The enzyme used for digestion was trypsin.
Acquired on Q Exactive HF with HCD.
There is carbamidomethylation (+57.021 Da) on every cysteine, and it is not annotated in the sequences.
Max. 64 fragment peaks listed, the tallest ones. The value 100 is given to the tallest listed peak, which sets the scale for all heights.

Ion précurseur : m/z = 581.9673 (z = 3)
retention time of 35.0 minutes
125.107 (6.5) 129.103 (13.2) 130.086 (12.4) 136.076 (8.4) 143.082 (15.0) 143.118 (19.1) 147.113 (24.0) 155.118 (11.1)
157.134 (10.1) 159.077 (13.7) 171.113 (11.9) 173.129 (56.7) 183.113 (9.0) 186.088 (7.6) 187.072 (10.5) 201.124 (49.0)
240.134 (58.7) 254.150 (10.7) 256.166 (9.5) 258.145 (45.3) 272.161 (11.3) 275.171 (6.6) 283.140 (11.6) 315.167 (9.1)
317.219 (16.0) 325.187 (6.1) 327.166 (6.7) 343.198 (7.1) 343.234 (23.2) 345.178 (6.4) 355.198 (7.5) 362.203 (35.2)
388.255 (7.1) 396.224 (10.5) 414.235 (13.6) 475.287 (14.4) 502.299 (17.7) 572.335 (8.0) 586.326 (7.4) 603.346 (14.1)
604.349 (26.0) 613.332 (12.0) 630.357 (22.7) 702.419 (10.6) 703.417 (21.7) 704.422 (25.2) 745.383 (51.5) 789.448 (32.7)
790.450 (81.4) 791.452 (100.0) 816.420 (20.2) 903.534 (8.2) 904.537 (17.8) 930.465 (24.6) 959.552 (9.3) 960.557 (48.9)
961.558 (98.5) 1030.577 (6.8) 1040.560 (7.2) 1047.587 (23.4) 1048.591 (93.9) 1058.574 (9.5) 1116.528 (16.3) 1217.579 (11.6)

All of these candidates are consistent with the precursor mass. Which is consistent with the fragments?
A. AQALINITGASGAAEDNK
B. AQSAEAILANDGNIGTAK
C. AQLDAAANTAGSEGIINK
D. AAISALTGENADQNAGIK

Choice D, AAISALTGENADQNAGIK. Looking at matched b and y ions, we get 2 for A, 2 for B, 1 for C and 14 for D.

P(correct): 99%
Peak annotations: {"y1": 147.113, "y3": 317.219, "y4": 388.255, "y5": 502.299, "y6": 630.357, "y7": 745.383, "y8": 816.420, "y9": 930.465, "y11": 1116.528, "y12": 1217.579, "b2": 143.082, "b3": 256.166, "b4": 343.198, "b5": 414.235, "y1-H2O": 129.103, "y1-NH3": 130.086, "y6-NH3": 613.332, "b4-H2O": 325.187, "b5-H2O": 396.224, "int AIS-H2O": 254.150, "int AIS": 272.161}